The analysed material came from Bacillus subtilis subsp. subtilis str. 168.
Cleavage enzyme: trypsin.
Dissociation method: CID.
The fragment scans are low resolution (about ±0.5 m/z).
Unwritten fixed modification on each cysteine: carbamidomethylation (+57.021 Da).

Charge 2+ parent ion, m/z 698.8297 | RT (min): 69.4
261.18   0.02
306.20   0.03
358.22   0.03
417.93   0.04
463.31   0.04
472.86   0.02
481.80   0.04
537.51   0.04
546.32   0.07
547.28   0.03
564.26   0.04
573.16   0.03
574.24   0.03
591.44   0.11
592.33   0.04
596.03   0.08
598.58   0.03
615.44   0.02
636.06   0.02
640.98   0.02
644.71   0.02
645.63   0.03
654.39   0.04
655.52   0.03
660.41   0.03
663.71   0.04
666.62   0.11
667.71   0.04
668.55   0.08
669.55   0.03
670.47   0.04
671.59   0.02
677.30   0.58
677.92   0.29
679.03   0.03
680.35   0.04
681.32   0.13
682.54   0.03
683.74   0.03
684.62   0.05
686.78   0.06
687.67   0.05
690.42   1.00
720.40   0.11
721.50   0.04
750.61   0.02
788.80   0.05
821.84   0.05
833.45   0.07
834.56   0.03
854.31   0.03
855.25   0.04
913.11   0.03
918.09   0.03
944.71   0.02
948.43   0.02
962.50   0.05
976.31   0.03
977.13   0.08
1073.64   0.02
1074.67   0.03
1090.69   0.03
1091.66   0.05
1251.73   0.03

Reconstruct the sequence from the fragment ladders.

From precursor m/z 698.8297 and charge 2+, the neutral mass comes to 1395.645 Da.

The y series goes from the C-terminus, and its starting value is water plus a proton (19.018):
y? 463.31: +444.29 = residues left unassigned
y? 591.44: +128.13 = K/Q
y? 720.40: +128.96 = E
y? 833.45: +113.05 = L/I
y? 962.50: +129.05 = E
y? 1091.66: +129.16 = E
From the final y ion to the full peptide (MH+): 304.99 = residues left unassigned

b ladder, starting at 1.007 for a proton, read from the N-terminus:
b? 306.20: +305.19 = residues left unassigned
b? 564.26: +258.06 = perhaps E + E
b? 677.30: +113.04 = L/I
b? 1090.69: +413.39 = residues left unassigned
Mass difference, last b ion to MH+ minus H2O: 287.95 = tentatively C(+57.02) + K/Q, order unknown

From b 1090.69, y 463.31 and the neutral mass: 156.34 = R

Reading, N- to C-terminus: {305.19}EELE(K/Q)R{287.95} (unresolved stretches are given as masses). I and L are not distinguished.

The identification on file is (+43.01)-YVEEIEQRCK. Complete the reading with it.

- (+43.01)-YV: calculated 305.138, observed 305.19
- C(+57.02)K: calculated 288.126, observed 287.95
The whole peptide comes to 1395.645 Da, against 1395.645 measured.

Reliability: 0.85
Peak identities: 306.20 is b2 | 463.31 is y3 | 481.80 is y7^2+ | 564.26 is b4 | 591.44 is y4 | 592.33 is y4 isotope | 596.03 is y9^2+ | 677.30 is b5 | 720.40 is y5 | 721.50 is y5 isotope | 833.45 is y6 | 834.56 is y6 isotope | 962.50 is y7 | 1090.69 is b8 | 1091.66 is y8